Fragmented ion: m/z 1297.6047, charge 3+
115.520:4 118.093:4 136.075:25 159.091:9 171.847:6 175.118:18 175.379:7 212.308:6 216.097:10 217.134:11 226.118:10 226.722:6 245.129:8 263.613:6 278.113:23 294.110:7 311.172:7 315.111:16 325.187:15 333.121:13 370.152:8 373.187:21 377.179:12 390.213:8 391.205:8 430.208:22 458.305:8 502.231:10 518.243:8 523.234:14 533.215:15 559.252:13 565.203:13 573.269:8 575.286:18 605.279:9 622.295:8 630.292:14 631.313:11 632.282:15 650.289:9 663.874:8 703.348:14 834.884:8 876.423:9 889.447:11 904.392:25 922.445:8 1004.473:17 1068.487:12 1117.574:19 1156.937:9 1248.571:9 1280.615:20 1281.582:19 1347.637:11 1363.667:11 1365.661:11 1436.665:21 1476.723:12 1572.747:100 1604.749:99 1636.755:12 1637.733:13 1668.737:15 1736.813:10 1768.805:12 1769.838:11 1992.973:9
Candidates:
- NTLQADAAHLESGQPVQC(cam)ESDVIM(ox)YIQEC(cam)EGLIR - 0.90
Mods: carbamidomethylation on C18, oxidation on M24 and carbamidomethylation on C29; Monoisotopic mass: 3889.7921 Da; Matched intensity: 32%; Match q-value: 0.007; Measured neutral mass: 3889.792 Da
Identified fragments:
175.118 y(1) +R
458.305 y(4) +GLI
876.423 y(7) +EC(cam)E
1004.473 y(8) +Q
1117.574 y(9) +I
1280.615 y(10) +Y
216.097 b(2) +NT
922.445 b(9)
1436.665 b(14)
1572.747 b(28) 2+
430.208 y(7)-NH3 2+
1363.667 y(11)-CH4SO
1736.813 y(14)-H2O
311.172 b(3)-H2O
325.187 int(QPV)
136.075 imm(Y)

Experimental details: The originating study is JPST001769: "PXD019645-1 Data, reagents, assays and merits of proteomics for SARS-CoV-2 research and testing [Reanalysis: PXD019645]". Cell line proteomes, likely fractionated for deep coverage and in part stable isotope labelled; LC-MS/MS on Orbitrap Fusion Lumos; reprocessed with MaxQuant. Cleaved with trypsin. What were the spectra measured on? Orbitrap Fusion Lumos.